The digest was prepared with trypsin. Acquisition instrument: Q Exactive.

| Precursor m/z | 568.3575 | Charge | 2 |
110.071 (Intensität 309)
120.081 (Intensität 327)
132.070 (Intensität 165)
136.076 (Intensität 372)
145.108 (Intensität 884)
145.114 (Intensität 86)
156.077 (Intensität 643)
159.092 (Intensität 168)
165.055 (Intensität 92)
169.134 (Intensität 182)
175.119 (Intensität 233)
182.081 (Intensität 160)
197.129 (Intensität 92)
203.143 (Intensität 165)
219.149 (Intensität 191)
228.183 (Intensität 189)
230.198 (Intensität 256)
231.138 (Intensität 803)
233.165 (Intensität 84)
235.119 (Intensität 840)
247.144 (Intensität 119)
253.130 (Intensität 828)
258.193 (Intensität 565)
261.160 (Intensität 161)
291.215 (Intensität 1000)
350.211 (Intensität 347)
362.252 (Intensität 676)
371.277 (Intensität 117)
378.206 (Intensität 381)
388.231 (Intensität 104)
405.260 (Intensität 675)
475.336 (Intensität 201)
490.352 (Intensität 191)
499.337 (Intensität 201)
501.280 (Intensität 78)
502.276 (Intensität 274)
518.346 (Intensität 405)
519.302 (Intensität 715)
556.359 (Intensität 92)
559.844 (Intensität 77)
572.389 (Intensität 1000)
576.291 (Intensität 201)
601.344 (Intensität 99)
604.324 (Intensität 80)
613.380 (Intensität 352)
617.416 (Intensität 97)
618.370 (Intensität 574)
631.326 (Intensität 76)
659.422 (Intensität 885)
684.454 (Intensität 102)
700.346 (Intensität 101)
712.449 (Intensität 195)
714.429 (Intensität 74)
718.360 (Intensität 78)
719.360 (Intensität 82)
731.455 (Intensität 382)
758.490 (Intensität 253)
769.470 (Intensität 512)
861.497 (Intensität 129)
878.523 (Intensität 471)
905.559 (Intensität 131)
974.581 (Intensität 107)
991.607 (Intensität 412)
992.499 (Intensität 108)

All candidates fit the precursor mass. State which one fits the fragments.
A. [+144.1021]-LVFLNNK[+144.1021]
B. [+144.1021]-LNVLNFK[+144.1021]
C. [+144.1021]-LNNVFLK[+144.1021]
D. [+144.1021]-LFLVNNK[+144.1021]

Choice D, [+144.1021]-LFLVNNK[+144.1021]. The number of matched b and y ions is 7 for A, 3 for B, 3 for C and 9 for D.

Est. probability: 99%
Labelled peaks:
291.215 y1
145.108 intact tag
519.302 y3
405.260 b2
618.370 y4
258.193 b1
878.523 y6
518.346 b3
731.455 b5
120.081 immonium F
502.276 y3-NH3
230.198 a1
490.352 a3
861.497 y6-NH3
388.231 y2-NH3
601.344 y4-NH3
617.416 b4
559.844 prec-NH3 2+
714.429 b5-NH3